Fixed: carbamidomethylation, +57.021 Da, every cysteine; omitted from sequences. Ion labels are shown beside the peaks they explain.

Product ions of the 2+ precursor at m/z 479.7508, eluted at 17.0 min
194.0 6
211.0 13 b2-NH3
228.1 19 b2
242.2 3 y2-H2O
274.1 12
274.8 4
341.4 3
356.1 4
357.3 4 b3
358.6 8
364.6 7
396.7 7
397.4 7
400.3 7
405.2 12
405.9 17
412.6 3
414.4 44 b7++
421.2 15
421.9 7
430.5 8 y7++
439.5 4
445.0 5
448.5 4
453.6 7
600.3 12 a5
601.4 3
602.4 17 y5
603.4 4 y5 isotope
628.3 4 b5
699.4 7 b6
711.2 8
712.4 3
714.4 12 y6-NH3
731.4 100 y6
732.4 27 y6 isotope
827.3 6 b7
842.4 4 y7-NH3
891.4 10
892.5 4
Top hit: VQEDRAQL
Match confidence: 0.99
Formula: C39H67N13O15
Calculated mass: 957.4880 Da
Precursor mass error: -0.9 ppm
Cleavages seen: 6 of 7
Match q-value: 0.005
Protein's organism: Homo sapiens

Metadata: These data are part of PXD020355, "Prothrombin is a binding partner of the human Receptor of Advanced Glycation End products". Taxonomy: Homo sapiens. The sample: material: plasma; extract: pull-down eluate, SDS-PAGE gel band, trypsin and chymotrypsin in-gel digest; fraction: gel spot 35. For digestion, chymotrypsin was used. Acquired on LTQ Orbitrap with CID. Fragment tolerance: 0.5 m/z.